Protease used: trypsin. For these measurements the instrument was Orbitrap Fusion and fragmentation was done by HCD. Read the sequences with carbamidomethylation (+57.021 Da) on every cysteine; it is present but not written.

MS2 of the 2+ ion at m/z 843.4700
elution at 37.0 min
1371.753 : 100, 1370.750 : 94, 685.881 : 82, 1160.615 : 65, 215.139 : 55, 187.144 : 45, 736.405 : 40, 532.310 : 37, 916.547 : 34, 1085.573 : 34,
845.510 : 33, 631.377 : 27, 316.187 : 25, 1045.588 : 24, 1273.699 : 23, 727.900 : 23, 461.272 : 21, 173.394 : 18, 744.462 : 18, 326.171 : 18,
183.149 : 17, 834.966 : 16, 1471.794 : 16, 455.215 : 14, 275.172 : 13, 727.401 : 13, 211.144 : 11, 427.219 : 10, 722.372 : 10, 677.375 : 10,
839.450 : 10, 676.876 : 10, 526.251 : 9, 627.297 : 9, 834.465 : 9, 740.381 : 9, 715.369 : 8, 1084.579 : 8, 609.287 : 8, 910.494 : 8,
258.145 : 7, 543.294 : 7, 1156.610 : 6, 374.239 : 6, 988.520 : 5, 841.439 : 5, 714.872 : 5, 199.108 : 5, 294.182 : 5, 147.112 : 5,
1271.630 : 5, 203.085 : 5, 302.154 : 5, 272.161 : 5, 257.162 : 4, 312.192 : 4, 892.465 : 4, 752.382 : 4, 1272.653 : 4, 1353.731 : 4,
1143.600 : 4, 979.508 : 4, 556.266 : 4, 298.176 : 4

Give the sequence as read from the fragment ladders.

Precursor m/z 843.4700 at 2+ works out to 1684.925 Da neutral mass.

Beginning at water plus a proton (19.018), read the y ions from the C-terminus:
y1 147.112: +128.094 = K
y2 275.172: +128.060 = Q
y3 374.239: +99.067 = V
y4 461.272: +87.033 = S
y5 532.310: +71.038 = A
y6 631.377: +99.067 = V
y7 744.462: +113.085 = L/I
y8 845.510: +101.048 = T
y9 916.547: +71.037 = A
y10 1045.588: +129.041 = E
y11 1160.615: +115.027 = D
y12 1273.699: +113.084 = L/I
y13 1370.750: +97.051 = P
y14 1471.794: +101.044 = T
MH+ exceeds the last y ion by 214.14, corresponding to a gap that may be L/I + T (this step gives no order)

b series | from N-terminus | start H+ (1.007):
b2 215.139: +214.132 = a gap that may be L/I + T (this step gives no order)
b3 316.187: +101.048 = T

Sequence with mass gaps: <gap 214.132>TPLDEATLVASVQK. Any L could be I.

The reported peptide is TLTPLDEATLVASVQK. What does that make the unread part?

214.132: TL, 214.132 by calculation
The whole peptide comes to 1684.925 Da, against 1684.925 measured.

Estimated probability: 99%
Ions assigned: {"147.112": "y1", "275.172": "y2", "374.239": "y3", "461.272": "y4", "532.310": "y5", "631.377": "y6", "744.462": "y7", "845.510": "y8", "916.547": "y9", "1045.588": "y10", "1160.615": "y11", "1273.699": "y12", "1370.750": "y13", "685.881": "y13(2+)", "1471.794": "y14", "736.405": "y14(2+)", "215.139": "b2", "316.187": "b3", "257.162": "y2-18", "258.145": "y2-17", "1353.731": "y13-17", "676.876": "y13-18(2+)", "727.401": "y14-18(2+)", "298.176": "b3-18", "752.382": "b7-18", "187.144": "a2", "834.465": "precursor-18(2+)", "183.149": "int(PL-28)", "199.108": "int(TP)", "211.144": "int(PL)", "294.182": "int(LTP-18)", "312.192": "int(LTP)", "326.171": "int(PLD)", "427.219": "int(TPLD)", "455.215": "int(PLDE)", "526.251": "int(PLDEA)", "627.297": "int(PLDEAT)", "677.375": "y13-18(2+) M+1", "834.966": "precursor-18(2+) M+1", "1371.753": "y13 M+1"}